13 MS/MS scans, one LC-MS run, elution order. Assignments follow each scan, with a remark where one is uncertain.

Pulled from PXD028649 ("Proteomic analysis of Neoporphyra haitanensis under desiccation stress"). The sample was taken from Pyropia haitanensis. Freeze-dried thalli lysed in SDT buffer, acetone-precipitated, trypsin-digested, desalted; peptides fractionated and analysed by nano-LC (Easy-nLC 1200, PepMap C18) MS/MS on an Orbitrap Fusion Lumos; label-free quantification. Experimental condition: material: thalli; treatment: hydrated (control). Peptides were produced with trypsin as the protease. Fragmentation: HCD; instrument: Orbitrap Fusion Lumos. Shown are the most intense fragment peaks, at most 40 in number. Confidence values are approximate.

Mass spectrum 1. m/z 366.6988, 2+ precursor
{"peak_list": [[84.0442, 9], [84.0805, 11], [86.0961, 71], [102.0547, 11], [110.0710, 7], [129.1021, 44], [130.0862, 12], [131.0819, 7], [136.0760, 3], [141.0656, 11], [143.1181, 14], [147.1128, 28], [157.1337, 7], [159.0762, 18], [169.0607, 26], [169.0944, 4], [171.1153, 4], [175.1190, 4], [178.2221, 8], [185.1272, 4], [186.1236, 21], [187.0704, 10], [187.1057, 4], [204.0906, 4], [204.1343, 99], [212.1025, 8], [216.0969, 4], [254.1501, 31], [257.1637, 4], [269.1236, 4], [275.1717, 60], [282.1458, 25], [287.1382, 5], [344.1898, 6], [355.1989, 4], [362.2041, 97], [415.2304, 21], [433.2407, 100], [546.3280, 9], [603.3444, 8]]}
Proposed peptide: EGLASAGK (confidence 0.99)
Modifications: none
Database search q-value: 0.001
From protein: Uncharacterized protein (I4F81_007853, A0ACC3C546)
Assignments: 147.1128 is y1; 204.1343 is y2; 275.1717 is y3; 362.2041 is y4; 433.2407 is y5; 546.3280 is y6; 603.3444 is y7; 187.0704 is b2; 129.1021 is y1-H2O; 130.0862 is y1-NH3; 186.1236 is y2-H2O; 187.1057 is y2-NH3; 344.1898 is y4-H2O; 415.2304 is y5-H2O; 169.0607 is b2-H2O; 282.1458 is b3-H2O; 102.0547 is a1; 159.0762 is a2; 157.1337 is LA-CO internal; 185.1272 is LA internal; 216.0969 is SAG internal; 84.0442 is imm. E-H2O; 84.0805 is imm. K-NH3; 86.0961 is imm. L/I

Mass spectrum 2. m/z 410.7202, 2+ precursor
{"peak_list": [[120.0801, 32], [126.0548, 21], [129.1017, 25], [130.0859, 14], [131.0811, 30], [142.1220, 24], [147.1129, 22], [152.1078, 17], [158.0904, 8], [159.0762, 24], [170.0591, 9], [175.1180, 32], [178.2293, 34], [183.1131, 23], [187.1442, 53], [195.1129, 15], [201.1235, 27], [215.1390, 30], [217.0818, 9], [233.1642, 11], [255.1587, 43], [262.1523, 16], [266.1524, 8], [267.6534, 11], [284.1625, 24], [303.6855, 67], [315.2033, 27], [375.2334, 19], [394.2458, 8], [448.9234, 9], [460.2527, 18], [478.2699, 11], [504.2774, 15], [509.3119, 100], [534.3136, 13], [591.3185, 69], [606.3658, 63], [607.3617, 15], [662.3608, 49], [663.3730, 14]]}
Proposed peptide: SAAGPVYR (confidence 0.75); else something else (confidence 0.25)
Assignments: 175.1180 is y1; 267.6534 is y4^2+; 591.3185 is y5; 662.3608 is y6; 159.0762 is b2; 158.0904 is y1-NH3; 131.0811 is a2

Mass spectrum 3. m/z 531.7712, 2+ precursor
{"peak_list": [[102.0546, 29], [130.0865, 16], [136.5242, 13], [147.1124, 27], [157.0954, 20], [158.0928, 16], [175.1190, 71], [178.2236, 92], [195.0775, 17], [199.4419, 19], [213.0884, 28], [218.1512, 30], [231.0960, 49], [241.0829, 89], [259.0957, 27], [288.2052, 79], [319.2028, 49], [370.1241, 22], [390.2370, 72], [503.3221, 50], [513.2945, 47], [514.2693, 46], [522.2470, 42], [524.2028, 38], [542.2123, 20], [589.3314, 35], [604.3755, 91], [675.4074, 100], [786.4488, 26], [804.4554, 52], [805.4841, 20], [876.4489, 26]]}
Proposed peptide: no confident match

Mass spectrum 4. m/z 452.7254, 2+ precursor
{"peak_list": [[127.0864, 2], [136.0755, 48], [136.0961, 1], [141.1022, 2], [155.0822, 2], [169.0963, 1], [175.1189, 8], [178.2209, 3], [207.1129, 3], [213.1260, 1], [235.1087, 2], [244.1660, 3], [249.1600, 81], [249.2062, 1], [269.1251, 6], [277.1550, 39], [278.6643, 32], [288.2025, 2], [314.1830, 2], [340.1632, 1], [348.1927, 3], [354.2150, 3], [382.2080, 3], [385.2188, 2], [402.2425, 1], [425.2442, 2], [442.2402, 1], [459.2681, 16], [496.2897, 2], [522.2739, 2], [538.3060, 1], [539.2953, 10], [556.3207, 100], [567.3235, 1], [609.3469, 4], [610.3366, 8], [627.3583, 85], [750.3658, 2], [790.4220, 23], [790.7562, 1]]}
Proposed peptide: no reliable match
Seems to contain ions of: LYAPGNLR [z=2] - 175.1189 is y1; 277.1550 is b2; 288.2025 is y2; 348.1927 is b3; 459.2681 is y4; 556.3207 is y5; 627.3583 is y6; 790.4220 is y7

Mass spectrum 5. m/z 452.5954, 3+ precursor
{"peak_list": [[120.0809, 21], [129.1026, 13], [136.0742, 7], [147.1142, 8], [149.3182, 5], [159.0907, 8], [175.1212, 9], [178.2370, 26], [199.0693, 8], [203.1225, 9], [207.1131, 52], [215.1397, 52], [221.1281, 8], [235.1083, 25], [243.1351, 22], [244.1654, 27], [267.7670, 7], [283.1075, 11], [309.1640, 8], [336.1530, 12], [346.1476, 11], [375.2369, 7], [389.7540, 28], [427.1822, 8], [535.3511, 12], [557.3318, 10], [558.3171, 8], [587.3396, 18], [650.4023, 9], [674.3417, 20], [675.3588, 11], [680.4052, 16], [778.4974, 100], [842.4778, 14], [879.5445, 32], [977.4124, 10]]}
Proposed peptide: LESFTPARPLPK (confidence 0.90)
Modifications: none
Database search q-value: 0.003
From protein: Uncharacterized protein (I4F81_001410, A0ACC3BLI4)
Assignments: 147.1142 is y1; 244.1654 is y2; 778.4974 is y7; 389.7540 is y7^2+; 879.5445 is y8; 557.3318 is y10^2+; 243.1351 is b2; 129.1026 is y1-H2O; 215.1397 is a2; 207.1131 is SF-CO internal; 235.1083 is SF internal; 120.0809 is imm. F

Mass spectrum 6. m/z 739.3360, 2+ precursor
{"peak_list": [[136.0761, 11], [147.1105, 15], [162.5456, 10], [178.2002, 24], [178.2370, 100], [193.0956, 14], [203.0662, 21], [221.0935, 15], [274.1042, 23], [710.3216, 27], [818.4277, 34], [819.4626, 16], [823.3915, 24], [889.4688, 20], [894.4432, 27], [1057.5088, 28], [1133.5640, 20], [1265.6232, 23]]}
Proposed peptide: YGAEYAIADDAYR (confidence 0.90)
Modifications: none
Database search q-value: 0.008
From protein: Uncharacterized protein (I4F81_003715, A0ACC3BTU7)
Assignments: 710.3216 is y6; 823.3915 is y7; 894.4432 is y8; 1057.5088 is y9; 221.0935 is b2; 193.0956 is a2; 136.0761 is imm. Y

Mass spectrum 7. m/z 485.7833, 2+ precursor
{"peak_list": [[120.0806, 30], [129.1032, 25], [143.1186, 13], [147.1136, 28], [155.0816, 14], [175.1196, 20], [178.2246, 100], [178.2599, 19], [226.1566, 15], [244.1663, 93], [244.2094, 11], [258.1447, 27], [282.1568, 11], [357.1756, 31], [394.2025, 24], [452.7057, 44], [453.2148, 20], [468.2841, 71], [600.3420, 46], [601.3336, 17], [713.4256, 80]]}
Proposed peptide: SGIIDQLPK (confidence 0.85); else something else (confidence 0.15)
Modifications: none
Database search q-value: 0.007
From protein: Small ribosomal subunit protein uS2c (rps2, M9PRR0)
Assignments: 147.1136 is y1; 244.1663 is y2; 600.3420 is y5; 713.4256 is y6; 258.1447 is b3; 129.1032 is y1-H2O; 226.1566 is y2-H2O; 468.2841 is y4-NH3

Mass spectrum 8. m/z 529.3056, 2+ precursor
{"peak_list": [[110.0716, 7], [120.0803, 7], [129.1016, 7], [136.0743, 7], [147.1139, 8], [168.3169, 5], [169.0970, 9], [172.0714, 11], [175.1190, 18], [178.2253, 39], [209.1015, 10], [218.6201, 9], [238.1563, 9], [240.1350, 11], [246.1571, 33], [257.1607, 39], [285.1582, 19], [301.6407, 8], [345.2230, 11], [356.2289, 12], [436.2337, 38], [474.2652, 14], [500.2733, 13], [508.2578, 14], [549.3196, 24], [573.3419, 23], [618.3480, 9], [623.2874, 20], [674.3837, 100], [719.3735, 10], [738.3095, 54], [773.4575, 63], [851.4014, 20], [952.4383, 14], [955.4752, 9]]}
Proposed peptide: GGGLVTVEGLR (confidence 0.99)
Modifications: none
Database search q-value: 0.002
Assignments: 175.1190 is y1; 345.2230 is y3; 474.2652 is y4; 573.3419 is y5; 674.3837 is y6; 773.4575 is y7; 172.0714 is b3; 285.1582 is b4; 257.1607 is a4

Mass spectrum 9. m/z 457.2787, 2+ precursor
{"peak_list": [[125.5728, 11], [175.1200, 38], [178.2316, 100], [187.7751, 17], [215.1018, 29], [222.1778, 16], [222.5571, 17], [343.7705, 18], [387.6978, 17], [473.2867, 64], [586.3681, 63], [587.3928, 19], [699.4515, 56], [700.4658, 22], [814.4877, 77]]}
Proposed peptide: VDLLNIAR (confidence 0.95)
Modifications: none
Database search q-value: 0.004
Assignments: 175.1200 is y1; 473.2867 is y4; 586.3681 is y5; 699.4515 is y6; 814.4877 is y7; 215.1018 is b2

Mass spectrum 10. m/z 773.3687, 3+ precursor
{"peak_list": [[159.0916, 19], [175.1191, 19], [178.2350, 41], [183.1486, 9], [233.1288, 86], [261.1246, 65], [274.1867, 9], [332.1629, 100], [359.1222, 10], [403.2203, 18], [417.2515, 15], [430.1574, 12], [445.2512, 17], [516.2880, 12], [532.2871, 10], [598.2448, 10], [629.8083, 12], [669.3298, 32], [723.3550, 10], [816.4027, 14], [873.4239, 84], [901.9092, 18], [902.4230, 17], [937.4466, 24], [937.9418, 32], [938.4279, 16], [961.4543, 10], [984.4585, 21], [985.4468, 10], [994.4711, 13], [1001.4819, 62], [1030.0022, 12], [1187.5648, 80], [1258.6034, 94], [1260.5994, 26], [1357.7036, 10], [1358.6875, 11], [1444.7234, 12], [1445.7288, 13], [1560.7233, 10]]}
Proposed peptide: unidentified

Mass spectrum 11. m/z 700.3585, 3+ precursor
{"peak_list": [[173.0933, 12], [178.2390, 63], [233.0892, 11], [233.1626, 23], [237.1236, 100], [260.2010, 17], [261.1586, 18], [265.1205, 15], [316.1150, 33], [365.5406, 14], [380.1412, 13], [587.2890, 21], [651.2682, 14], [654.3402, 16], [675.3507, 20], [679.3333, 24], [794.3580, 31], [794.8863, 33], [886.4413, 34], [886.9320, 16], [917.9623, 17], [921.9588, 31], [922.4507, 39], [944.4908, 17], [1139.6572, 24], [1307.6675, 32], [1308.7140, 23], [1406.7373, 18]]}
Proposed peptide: TYDAELVGYDADKDIAVLK (confidence 0.90)
Modifications: none
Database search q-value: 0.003
From protein: Uncharacterized protein (I4F81_003035, A0ACC3BR28)
Assignments: 1307.6675 is y12; 654.3402 is y12^2+; 1406.7373 is y13; 917.9623 is y17^2+; 380.1412 is b3; 237.1236 is a2

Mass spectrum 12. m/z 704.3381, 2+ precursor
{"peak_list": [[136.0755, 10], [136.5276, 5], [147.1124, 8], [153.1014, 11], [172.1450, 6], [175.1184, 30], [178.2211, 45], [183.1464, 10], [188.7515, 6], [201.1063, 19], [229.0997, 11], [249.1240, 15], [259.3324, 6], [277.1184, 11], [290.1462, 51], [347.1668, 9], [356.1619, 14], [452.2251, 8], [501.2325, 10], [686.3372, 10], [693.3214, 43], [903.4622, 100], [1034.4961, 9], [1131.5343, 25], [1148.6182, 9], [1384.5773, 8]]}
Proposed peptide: EFPMPLPEYER (confidence 0.85); else something else (confidence 0.15)
Modifications: none
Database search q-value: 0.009
From protein: Uncharacterized protein (I4F81_008869, A0ACC3C8T5)
Assignments: 175.1184 is y1; 693.3214 is y5; 347.1668 is y5^2+; 903.4622 is y7; 452.2251 is y7^2+; 1034.4961 is y8; 1131.5343 is y9; 277.1184 is b2; 356.1619 is b3-H2O; 249.1240 is a2; 201.1063 is PM-CO internal; 229.0997 is PM internal; 136.0755 is imm. Y

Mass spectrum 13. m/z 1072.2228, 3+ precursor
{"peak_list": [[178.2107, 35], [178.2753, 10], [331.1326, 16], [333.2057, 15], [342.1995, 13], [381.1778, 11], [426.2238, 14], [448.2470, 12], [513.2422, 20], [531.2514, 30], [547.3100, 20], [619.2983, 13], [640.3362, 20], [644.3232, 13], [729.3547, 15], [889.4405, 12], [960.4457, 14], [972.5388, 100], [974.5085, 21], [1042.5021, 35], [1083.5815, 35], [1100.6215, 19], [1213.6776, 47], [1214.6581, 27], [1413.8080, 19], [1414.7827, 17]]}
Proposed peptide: LSSQDIPTPYNGSLEQATVIQPSQIVDSVK (confidence 0.60); else something else (confidence 0.40)
Assignments: 448.2470 is y4; 547.3100 is y5; 972.5388 is y9; 1213.6776 is y11; 1413.8080 is y13; 531.2514 is b5; 644.3232 is b6; 1083.5815 is y10-NH3; 640.3362 is PSQIVD internal